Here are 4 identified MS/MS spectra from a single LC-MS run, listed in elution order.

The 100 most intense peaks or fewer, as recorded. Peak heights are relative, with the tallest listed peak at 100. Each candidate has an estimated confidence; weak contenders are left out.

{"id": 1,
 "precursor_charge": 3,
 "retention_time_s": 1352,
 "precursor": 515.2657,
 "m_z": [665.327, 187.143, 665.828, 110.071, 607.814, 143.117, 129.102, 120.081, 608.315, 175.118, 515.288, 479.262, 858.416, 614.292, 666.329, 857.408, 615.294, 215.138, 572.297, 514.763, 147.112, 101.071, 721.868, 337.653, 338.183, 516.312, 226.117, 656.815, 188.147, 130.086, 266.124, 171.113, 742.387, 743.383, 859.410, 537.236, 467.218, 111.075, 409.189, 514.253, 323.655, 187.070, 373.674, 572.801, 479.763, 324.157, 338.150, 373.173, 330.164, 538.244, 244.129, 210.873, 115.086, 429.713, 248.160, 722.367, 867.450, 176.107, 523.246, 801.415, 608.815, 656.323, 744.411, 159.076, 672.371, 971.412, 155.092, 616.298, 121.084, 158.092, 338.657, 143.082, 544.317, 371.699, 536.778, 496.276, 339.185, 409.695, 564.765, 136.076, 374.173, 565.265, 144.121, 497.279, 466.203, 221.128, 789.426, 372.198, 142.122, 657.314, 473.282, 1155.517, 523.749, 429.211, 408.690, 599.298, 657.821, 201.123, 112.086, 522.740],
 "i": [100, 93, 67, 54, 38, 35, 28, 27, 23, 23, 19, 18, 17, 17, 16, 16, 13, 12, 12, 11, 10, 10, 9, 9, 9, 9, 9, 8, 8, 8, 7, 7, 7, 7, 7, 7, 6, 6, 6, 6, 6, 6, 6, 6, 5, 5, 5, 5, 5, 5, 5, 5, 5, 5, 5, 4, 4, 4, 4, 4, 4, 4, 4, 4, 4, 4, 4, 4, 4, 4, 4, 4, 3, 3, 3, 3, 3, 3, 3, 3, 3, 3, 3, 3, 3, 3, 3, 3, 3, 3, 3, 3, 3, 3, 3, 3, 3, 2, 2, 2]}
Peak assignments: 101.071 imm. Q, 112.086 imm. R-NH3, 115.086 AA-CO internal, 143.082 AA internal, 158.092 y1-NH3, 159.076 DA-CO internal, 175.118 y1, 187.070 DA internal, 187.143 a2, 188.147 a2 M+1, 215.138 b2, 330.164 b3, 473.282 y4, 479.262 y8++, 479.763 y8++ M+1, 536.778 y9++, 544.317 y5, 572.297 y10++, 572.801 y10++ M+1, 599.298 y11-NH3++, 607.814 y11++, 608.315 y11++ M+1, 608.815 y11++ M+2, 656.323 y12-H2O++, 656.815 y12-NH3++, 657.314 y12-NH3++ M+1, 657.821 y12-NH3++ M+2, 665.327 y12++, 665.828 y12++ M+1, 666.329 y12++ M+2, 672.371 y6, 721.868 y13++, 722.367 y13++ M+1, 801.415 y7
Rank 1: TLDAADREQANLAR
Probability correct: 0.99
Mods: none
Cleavages seen: 11 of 13
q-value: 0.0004
Neutral mass: 1542.775 Da
Residues whose order the peaks leave open: N11-A13

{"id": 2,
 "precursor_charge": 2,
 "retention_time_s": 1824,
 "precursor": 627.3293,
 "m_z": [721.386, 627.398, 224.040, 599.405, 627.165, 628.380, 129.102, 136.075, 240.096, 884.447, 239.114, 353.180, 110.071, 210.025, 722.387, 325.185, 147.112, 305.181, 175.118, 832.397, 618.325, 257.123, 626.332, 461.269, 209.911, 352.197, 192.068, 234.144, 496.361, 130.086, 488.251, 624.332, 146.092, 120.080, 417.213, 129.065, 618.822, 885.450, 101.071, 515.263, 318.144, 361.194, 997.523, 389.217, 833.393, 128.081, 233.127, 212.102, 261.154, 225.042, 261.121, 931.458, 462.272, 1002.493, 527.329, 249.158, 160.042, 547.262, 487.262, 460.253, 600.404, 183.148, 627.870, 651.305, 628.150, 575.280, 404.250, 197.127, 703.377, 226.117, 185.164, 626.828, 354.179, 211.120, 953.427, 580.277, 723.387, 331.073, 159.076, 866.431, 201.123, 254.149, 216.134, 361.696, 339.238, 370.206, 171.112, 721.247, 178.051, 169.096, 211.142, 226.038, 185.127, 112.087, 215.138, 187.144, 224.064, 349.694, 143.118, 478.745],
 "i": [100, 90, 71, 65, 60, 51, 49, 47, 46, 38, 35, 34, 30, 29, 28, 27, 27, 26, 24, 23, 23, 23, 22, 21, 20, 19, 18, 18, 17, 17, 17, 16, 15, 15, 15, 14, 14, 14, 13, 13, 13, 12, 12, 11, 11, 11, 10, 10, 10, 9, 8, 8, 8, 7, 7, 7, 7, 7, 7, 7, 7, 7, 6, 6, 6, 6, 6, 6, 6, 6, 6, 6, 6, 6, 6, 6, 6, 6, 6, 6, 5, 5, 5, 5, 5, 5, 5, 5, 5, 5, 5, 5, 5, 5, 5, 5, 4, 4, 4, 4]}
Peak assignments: 101.071 a1, 129.102 y1-H2O, 130.086 y1-NH3, 136.075 imm. Y, 143.118 VA-CO internal, 147.112 y1, 159.076 AS internal, 171.112 VA internal, 216.134 y2-H2O, 233.127 YP-CO internal, 234.144 y2, 239.114 b2-H2O, 240.096 b2-NH3, 257.123 b2, 261.121 YP internal, 305.181 y3, 318.144 PYG internal, 352.197 b3-H2O, 353.180 b3-NH3, 354.179 b3-NH3 M+1, 361.194 y7++, 361.696 y7++ M+1, 370.206 b3, 404.250 y4, 417.213 PYGV internal, 461.269 y5, 462.272 y5 M+1, 488.251 PYGVA internal, 515.263 b4-H2O, 575.280 PYGVAS internal, 618.325 p-H2O++, 618.822 p-H2O++ M+1, 624.332 y6, 703.377 y7-H2O, 721.386 y7, 722.387 y7 M+1, 723.387 y7 M+2, 832.397 b7-H2O, 866.431 y8-H2O, 884.447 y8, 885.450 y8 M+1, 931.458 b8-H2O, 997.523 y9, 1002.493 b9-H2O
Rank 1: QQIYPYGVASK
Probability correct: 0.99
Mods: none
Cleavages seen: 9 of 10
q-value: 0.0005
Neutral mass: 1252.644 Da
Residues whose order the peaks leave open: none

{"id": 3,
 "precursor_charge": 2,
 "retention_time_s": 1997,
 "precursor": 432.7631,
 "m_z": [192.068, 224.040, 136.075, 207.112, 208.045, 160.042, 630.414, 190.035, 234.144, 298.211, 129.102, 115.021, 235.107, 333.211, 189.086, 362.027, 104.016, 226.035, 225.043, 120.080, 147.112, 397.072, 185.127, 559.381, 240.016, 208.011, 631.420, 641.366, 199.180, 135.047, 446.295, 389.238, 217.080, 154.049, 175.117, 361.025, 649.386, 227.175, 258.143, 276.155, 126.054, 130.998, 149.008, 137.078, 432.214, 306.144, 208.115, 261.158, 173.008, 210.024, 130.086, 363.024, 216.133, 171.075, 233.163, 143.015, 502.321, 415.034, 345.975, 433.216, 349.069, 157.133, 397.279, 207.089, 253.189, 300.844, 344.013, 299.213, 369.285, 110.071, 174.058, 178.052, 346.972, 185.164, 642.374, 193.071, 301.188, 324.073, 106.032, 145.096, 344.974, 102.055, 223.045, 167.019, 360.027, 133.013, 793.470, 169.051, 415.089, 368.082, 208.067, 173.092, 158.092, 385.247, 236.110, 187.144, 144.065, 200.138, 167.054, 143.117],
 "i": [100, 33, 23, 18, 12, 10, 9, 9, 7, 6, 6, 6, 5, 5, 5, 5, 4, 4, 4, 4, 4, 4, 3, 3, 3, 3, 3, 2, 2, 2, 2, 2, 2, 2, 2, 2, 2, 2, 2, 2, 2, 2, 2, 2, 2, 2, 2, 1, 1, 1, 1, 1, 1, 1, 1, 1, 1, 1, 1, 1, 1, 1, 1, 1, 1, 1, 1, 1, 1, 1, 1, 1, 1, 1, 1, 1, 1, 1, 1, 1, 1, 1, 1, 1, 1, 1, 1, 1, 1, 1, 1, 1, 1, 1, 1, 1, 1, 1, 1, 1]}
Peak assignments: 129.102 y1-H2O, 130.086 y1-NH3, 136.075 imm. Y, 137.078 imm. Y M+1, 147.112 y1, 207.112 a2, 216.133 y2-H2O, 234.144 y2, 235.107 b2, 236.110 b2 M+1, 298.211 ALL internal, 299.213 ALL internal M+1, 306.144 b3, 333.211 y3, 397.279 ALLV internal, 446.295 y4, 559.381 y5, 630.414 y6, 631.420 y6 M+1, 793.470 y7
Rank 1: AYALLVSK
Probability correct: 0.99
Mods: none
Cleavages seen: 7 of 7
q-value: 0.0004
Neutral mass: 863.512 Da
Residues whose order the peaks leave open: none

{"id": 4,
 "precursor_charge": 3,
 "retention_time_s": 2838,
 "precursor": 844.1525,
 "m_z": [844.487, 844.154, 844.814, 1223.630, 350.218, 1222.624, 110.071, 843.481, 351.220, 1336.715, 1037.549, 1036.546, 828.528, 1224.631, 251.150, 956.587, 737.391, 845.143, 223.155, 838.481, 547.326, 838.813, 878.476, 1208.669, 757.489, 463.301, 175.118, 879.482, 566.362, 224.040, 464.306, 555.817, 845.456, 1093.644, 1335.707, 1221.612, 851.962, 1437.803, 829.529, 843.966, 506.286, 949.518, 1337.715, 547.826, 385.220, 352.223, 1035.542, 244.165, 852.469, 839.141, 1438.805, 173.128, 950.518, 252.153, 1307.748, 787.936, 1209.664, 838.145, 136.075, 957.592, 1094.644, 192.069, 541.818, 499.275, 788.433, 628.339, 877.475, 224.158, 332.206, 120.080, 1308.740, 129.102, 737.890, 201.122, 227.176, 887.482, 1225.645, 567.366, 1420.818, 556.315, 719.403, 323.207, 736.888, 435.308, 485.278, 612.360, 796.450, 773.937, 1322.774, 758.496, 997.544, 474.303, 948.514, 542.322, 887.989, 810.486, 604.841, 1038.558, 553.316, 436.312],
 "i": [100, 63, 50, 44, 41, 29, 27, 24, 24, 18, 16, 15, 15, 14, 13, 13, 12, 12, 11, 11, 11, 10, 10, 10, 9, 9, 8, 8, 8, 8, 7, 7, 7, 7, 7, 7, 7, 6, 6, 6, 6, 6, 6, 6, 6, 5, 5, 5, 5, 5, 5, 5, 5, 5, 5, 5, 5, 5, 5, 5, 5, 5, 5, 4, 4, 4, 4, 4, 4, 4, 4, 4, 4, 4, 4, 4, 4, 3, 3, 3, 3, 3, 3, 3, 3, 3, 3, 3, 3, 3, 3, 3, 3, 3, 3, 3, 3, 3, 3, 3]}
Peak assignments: 110.071 imm. H, 175.118 y1, 385.220 b3, 474.303 y4, 499.275 b9++, 547.326 y10++, 547.826 y10++ M+1, 555.817 b10++, 556.315 b10++ M+1, 604.841 y11++, 612.360 b11++, 628.339 b5, 719.403 b13++, 757.489 y7, 758.496 y7 M+1, 787.936 b14++, 788.433 b14++ M+1, 828.528 y8, 829.529 y8 M+1, 838.145 p-H2O+++, 838.481 p-NH3+++, 838.813 p-NH3+++ M+1, 839.141 p-NH3+++ M+2, 844.154 p+++, 844.487 p+++ M+1, 844.814 p+++ M+2, 845.143 p+++ M+3, 851.962 b15++, 852.469 b15++ M+1, 878.476 b16-H2O++, 887.482 b16++, 887.989 b16++ M+1, 956.587 y9, 957.592 y9 M+1, 997.544 b9, 1093.644 y10, 1094.644 y10 M+1, 1208.669 y11, 1209.664 y11 M+1, 1307.748 y12, 1322.774 b12, 1420.818 y13, 1437.803 b13, 1438.805 b13 M+1
Rank 1: RLDKDQAAVLLVDHQAGLLSLVR
Probability correct: 0.99
Mods: none
Cleavages seen: 12 of 22
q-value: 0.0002
Neutral mass: 2529.436 Da
Residues whose order the peaks leave open: R1-D3, K4-D5, Q6-V9, G17-L19, S20-V22

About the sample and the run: Protease for the digest: trypsin. The mass spectrometer was Q Exactive HF.